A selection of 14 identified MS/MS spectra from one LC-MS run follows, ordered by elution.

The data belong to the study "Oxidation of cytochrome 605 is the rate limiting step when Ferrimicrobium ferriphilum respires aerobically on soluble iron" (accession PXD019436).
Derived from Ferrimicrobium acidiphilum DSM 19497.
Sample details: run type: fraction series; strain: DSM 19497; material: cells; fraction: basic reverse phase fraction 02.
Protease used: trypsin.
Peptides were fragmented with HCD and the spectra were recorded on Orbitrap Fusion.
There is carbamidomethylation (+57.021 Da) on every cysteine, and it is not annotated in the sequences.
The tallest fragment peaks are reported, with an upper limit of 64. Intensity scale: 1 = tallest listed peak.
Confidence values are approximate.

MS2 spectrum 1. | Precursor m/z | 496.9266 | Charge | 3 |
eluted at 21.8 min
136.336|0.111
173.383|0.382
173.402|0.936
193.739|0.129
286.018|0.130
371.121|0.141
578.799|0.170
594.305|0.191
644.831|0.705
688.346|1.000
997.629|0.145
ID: LSTNEGRVEQVEK
Posterior probability: 0.90
Other contenders: none
Protein match: Succinyl-CoA:(R)-benzylsuccinate CoA-transferase subunit BbsF (bbsF1, A0A0D8FV37)
Measured neutral mass: 1487.758 Da
Marked peaks: 594.305: y10++; 644.831: y11++; 688.346: y12++

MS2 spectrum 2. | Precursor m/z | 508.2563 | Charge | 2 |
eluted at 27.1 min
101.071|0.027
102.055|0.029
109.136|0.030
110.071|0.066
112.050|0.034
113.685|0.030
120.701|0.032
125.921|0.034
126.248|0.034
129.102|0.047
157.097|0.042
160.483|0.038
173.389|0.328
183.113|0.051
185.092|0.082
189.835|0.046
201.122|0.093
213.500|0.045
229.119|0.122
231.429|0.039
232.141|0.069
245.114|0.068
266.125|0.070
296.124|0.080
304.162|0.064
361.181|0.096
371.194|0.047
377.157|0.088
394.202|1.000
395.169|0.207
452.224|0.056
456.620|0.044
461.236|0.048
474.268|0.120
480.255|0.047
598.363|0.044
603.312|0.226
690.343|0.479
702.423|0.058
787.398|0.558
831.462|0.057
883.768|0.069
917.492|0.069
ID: LDPSEIEGR
Posterior probability: 0.99
Other contenders: none
Protein match: alpha-amylase (FEAC_27480, A0A0D8FQG2)
Measured neutral mass: 1014.498 Da
Marked peaks: 232.141: y2; 361.181: y3; 474.268: y4; 603.312: y5; 690.343: y6; 787.398: y7; 394.202: y7++; 229.119: b2; 201.122: a2; 157.097: int. PS-CO; 185.092: int. PS; 102.055: E immonium

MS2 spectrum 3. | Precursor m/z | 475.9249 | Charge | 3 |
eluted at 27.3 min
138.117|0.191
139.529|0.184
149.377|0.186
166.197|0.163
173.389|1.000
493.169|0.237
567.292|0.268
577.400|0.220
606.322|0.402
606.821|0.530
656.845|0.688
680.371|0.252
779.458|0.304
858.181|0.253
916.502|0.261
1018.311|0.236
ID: ITTGHHVISSFAR
Posterior probability: 0.90
Other contenders: none
Protein match: Prolyl tripeptidyl peptidase (ptpA3, A0A0D8FQ80)
Measured neutral mass: 1424.753 Da
Marked peaks: 567.292: y5; 680.371: y6; 916.502: y8; 606.322: y11++; 656.845: y12++; 606.821: y11++ isotope

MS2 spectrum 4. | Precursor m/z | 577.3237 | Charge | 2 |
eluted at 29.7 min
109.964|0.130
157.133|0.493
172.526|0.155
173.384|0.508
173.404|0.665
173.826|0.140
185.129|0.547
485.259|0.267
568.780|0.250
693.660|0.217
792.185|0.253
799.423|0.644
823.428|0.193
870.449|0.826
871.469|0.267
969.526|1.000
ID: AIVAMEAHLAK
Posterior probability: 0.90
Other contenders: none
Protein match: Foldase protein PrsA (prsA, A0A0D8FUV8)
Measured neutral mass: 1152.633 Da
Marked peaks: 799.423: y7; 870.449: y8; 969.526: y9; 485.259: y9++; 185.129: b2; 823.428: b8; 157.133: a2

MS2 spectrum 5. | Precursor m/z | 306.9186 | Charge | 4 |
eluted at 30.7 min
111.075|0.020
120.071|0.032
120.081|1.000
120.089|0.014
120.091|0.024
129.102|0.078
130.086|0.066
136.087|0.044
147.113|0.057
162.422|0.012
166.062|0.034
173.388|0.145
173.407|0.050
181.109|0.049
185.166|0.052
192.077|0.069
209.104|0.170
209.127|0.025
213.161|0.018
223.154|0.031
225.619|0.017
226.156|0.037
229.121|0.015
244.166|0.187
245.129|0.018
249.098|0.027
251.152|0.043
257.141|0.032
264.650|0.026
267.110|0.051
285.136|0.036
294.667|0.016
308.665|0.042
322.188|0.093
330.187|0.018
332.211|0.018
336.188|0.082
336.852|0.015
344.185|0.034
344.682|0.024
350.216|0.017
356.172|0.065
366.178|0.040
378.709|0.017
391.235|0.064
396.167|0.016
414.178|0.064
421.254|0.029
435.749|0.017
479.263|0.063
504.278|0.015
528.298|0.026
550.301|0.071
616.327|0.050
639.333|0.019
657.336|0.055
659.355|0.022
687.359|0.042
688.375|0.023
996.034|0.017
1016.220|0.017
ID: FAHLVEHFPK
Posterior probability: 0.99
Other contenders: none
Protein match: Hydroxypyruvate reductase (FEAC_28300, A0A0D8FQ46)
Measured neutral mass: 1223.645 Da
Marked peaks: 147.113: y1; 244.166: y2; 391.235: y3; 528.298: y4; 264.650: y4++; 657.336: y5; 378.709: y6++; 336.188: y8+++; 356.172: b3; 129.102: y1-H2O; 130.086: y1-NH3; 226.156: y2-H2O; 639.333: y5-H2O; 181.109: int. AH-CO; 185.166: int. LV-CO; 209.104: int. AH; 213.161: int. LV; 223.154: int. HL-CO; 229.121: int. VE; 245.129: int. FP; 249.098: int. EH-H2O; 251.152: int. HL; 257.141: int. HF-CO; 267.110: int. EH; 285.136: int. HF; 322.188: int. AHL; 366.178: int. VEH; 396.167: int. EHF-H2O; 414.178: int. EHF; 421.254: int. AHLV; 479.263: int. HLVE; 120.081: F immonium

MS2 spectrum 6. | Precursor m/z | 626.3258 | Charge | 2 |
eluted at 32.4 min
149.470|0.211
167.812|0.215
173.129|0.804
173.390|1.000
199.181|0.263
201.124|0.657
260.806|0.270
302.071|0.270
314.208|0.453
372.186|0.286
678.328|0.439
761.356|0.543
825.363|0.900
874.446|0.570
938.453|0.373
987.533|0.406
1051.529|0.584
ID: TVLIM(ox)EM(ox)INR
Posterior probability: 0.90
Other contenders: none
Protein match: ATP synthase subunit beta (atpD1, A0A0D8FYN2)
Measured neutral mass: 1250.637 Da
Marked peaks: 678.328: y5; 825.363: y6; 938.453: y7; 1051.529: y8; 201.124: b2; 314.208: b3; 874.446: y7-CH4SO; 987.533: y8-CH4SO; 173.129: a2

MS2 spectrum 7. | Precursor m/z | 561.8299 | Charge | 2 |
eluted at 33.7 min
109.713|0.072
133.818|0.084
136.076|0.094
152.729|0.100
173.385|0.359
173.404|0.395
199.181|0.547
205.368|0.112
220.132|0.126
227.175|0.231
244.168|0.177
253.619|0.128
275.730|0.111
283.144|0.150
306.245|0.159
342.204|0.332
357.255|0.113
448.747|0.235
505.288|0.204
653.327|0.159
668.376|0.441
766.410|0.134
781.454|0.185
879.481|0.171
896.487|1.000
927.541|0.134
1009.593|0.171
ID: LLDISSHLPK
Posterior probability: 0.99
Other contenders: none
Protein match: Uncharacterized protein (FEAC_16910, A0A0D8FTZ5)
Measured neutral mass: 1121.645 Da
Marked peaks: 244.168: y2; 357.255: y3; 668.376: y6; 781.454: y7; 896.487: y8; 448.747: y8++; 505.288: y9++; 227.175: b2; 342.204: b3; 766.410: b7; 199.181: a2

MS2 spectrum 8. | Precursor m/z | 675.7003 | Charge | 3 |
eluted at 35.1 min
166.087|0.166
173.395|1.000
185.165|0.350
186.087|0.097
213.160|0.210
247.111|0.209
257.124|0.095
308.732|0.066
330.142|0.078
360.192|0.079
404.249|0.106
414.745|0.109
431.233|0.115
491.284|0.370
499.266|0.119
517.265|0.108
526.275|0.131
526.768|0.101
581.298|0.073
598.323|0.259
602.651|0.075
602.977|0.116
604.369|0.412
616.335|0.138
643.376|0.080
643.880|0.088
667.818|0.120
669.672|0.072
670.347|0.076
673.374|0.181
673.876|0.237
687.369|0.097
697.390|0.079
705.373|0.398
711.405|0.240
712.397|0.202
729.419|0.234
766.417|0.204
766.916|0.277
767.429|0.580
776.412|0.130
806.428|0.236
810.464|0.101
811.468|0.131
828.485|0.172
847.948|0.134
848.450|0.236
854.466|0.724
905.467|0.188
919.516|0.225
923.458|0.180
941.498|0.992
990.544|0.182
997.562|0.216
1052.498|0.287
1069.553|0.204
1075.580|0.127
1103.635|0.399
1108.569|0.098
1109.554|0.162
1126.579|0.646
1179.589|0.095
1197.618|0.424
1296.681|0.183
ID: IVSNTTIVAGQSSYLSSVAK
Posterior probability: 0.99
Other contenders: none
Protein match: Leucine-binding protein domain-containing protein (FEAC_21700, A0A0D8FSZ8)
Measured neutral mass: 2024.079 Da
Marked peaks: 404.249: y4; 491.284: y5; 604.369: y6; 767.429: y7; 854.466: y8; 941.498: y9; 1069.553: y10; 1126.579: y11; 1197.618: y12; 1296.681: y13; 806.428: y16++; 213.160: b2; 616.335: b6; 729.419: b7; 828.485: b8; 526.275: y10-H2O++; 526.768: y10-NH3++; 1108.569: y11-H2O; 1109.554: y11-NH3; 1179.589: y12-H2O; 598.323: b6-H2O; 711.405: b7-H2O; 712.397: b7-NH3; 810.464: b8-H2O; 811.468: b8-NH3; 185.165: a2; 186.087: int. GQ; 257.124: int. AGQ

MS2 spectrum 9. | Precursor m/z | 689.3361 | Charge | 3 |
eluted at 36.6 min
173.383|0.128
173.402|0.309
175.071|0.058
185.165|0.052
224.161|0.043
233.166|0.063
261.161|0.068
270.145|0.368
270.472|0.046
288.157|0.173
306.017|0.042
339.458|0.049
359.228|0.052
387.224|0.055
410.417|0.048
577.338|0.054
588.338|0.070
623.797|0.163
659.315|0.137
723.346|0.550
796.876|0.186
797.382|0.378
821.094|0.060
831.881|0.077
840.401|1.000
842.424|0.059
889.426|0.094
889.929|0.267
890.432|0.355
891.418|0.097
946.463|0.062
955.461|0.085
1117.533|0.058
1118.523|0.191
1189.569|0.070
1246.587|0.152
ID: SSLVSFAGAGAYDHDLSAAAR
Posterior probability: 0.99
Other contenders: none
Protein match: Putative glycine dehydrogenase (Decarboxylating) subunit 1 (gcvPA, A0A0D8FYA5)
Measured neutral mass: 2064.986 Da
Marked peaks: 588.338: y6; 955.461: y9; 1118.523: y10; 1189.569: y11; 1246.587: y12; 623.797: y12++; 659.315: y13++; 723.346: y15++; 796.876: y16++; 840.401: y17++; 889.929: y18++; 175.071: b2; 288.157: b3; 387.224: b4; 946.463: b20++; 831.881: y17-NH3++; 270.145: b3-H2O; 359.228: a4; 890.432: y18++ isotope

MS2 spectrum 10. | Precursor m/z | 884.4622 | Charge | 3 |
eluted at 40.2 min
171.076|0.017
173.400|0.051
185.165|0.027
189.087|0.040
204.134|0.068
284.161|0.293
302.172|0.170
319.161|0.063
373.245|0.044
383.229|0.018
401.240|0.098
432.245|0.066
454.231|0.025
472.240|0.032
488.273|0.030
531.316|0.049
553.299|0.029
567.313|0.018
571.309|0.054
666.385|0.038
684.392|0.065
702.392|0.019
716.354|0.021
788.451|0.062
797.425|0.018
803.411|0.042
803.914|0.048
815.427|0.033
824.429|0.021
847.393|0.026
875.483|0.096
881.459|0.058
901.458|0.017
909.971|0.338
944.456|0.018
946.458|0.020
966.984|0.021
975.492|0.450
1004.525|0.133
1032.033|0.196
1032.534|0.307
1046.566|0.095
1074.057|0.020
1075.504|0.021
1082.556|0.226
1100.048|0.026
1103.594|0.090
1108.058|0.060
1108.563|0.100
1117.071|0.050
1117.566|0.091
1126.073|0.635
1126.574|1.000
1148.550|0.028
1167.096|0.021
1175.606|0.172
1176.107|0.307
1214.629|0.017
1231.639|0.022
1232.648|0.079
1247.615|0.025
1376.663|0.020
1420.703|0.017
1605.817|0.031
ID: STLVSTIMGRPNYQVESGSIVIDGK
Posterior probability: 0.99
Other contenders: none
Protein match: Vegetative protein 296 (sufC2, A0A0D8FY49)
Measured neutral mass: 2650.365 Da
Marked peaks: 204.134: y2; 319.161: y3; 432.245: y4; 531.316: y5; 788.451: y8; 875.483: y9; 1004.525: y10; 1103.594: y11; 1605.817: y15; 803.411: y15++; 881.459: y16++; 909.971: y17++; 975.492: y18++; 1032.033: y19++; 1082.556: y20++; 1126.073: y21++; 1175.606: y22++; 189.087: b2; 302.172: b3; 401.240: b4; 488.273: b5; 1046.566: b10; 824.429: b15++; 1214.629: y12-NH3; 901.458: y17-NH3++; 966.984: y18-NH3++; 1117.071: y21-H2O++; 1117.566: y21-NH3++; 171.076: b2-H2O; 284.161: b3-H2O; 383.229: b4-H2O; 571.309: b6-H2O; 684.392: b7-H2O; 815.427: b8-H2O; 373.245: a4; 803.914: y15++ isotope; 1032.534: y19++ isotope; 1126.574: y21++ isotope; 1176.107: y22++ isotope

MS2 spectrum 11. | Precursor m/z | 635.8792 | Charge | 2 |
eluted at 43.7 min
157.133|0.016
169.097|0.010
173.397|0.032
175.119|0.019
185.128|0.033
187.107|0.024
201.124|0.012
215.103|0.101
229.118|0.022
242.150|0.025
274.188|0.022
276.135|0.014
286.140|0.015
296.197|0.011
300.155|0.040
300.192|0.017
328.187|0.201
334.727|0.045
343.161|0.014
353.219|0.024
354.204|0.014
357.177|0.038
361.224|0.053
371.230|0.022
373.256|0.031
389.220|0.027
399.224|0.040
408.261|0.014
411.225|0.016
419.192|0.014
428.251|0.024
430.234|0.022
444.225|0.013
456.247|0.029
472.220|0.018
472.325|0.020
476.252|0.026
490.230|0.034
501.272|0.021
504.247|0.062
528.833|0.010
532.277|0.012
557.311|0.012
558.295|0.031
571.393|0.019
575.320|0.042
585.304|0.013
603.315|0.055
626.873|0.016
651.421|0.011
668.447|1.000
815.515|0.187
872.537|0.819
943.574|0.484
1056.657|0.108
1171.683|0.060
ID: VDLAGFPVVVVR
Posterior probability: 0.99
Other contenders: none
Protein match: 3-phenylpropionate/cinnamic acid dioxygenase ferredoxin subunit (hcaC, A0A0D8FYA2)
Measured neutral mass: 1269.744 Da
Marked peaks: 175.119: y1; 274.188: y2; 373.256: y3; 472.325: y4; 571.393: y5; 668.447: y6; 334.727: y6++; 815.515: y7; 408.261: y7++; 872.537: y8; 943.574: y9; 1056.657: y10; 528.833: y10++; 1171.683: y11; 215.103: b2; 328.187: b3; 399.224: b4; 456.247: b5; 603.315: b6; 651.421: y6-NH3; 585.304: b6-H2O; 187.107: a2; 300.192: a3; 371.230: a4; 428.251: a5; 575.320: a6; 626.873: prec-H2O++; 157.133: int. LA-CO; 185.128: int. LA; 201.124: int. DL-CO; 229.118: int. DL; 242.150: int. LAG; 276.135: int. AGF; 296.197: int. PVV; 300.155: int. DLA; 357.177: int. DLAG; 389.220: int. LAGF

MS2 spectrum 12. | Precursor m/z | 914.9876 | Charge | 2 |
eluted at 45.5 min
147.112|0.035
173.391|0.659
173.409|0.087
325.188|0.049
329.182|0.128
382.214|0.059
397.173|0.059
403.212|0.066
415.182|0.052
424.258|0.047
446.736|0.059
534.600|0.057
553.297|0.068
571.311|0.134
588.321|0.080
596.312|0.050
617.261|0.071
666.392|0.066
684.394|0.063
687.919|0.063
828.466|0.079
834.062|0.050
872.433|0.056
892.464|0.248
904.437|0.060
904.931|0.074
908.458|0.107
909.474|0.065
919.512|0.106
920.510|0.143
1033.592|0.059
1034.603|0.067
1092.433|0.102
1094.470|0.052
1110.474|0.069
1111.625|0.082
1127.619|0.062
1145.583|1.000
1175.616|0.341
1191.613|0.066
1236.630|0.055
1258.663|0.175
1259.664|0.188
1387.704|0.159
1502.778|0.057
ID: TGVALELPSGTMGLVMPR
Posterior probability: 0.90
Other contenders: none
Protein match: dUTP diphosphatase (dut, A0A0D8FSH3)
Measured neutral mass: 1827.961 Da
Marked peaks: 403.212: y3; 1145.583: y11; 1258.663: y12; 1387.704: y13; 329.182: b4; 571.311: b6; 684.394: b7; 424.258: b5-H2O; 553.297: b6-H2O; 1259.664: y12 isotope

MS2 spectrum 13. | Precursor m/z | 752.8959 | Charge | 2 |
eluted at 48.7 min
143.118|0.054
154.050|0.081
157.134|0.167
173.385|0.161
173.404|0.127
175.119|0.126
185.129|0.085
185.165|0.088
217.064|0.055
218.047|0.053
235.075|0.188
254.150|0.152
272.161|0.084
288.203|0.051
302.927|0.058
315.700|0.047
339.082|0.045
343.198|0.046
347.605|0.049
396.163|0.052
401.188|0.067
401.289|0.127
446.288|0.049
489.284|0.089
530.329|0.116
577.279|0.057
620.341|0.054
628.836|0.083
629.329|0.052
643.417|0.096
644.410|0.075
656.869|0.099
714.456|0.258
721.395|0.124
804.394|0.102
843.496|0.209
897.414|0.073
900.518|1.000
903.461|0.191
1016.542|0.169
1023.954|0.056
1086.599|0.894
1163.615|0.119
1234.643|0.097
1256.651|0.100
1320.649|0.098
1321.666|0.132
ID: ALSM(ox)WGEALELLR
Posterior probability: 0.99
Other contenders: none
Protein match: Pup--protein ligase (pafA, A0A0D8FXC5)
Measured neutral mass: 1503.777 Da
Marked peaks: 175.119: y1; 288.203: y2; 401.289: y3; 530.329: y4; 643.417: y5; 714.456: y6; 843.496: y7; 900.518: y8; 1086.599: y9; 1320.649: y11; 185.129: b2; 272.161: b3; 254.150: b3-H2O; 401.188: b4-H2O; 157.134: a2; 217.064: int. SM(ox)-H2O; 235.075: int. SM(ox)
Probably co-isolated: GITAFLVEADWGVK, 2+, precursor 753.40. Ions: 343.198: b4; 489.284: y4; 804.394: y7; 903.461: y8; 1016.542: y9; 1163.615: y10; 1234.643: y11

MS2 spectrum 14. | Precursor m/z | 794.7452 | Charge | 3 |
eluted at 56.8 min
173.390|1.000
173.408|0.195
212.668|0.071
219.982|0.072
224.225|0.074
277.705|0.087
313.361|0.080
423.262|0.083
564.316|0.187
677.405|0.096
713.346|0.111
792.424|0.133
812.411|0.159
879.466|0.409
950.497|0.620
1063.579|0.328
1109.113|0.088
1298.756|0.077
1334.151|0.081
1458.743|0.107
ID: EAAGELAAVLGSSYLASDLFELR
Posterior probability: 0.90
Other contenders: none
Protein match: Acyl-homoserine lactone acylase QuiP (quiP, A0A0D8FX35)
Measured neutral mass: 2381.214 Da
Marked peaks: 564.316: y4; 677.405: y5; 792.424: y6; 879.466: y7; 950.497: y8; 1063.579: y9; 713.346: b8; 812.411: b9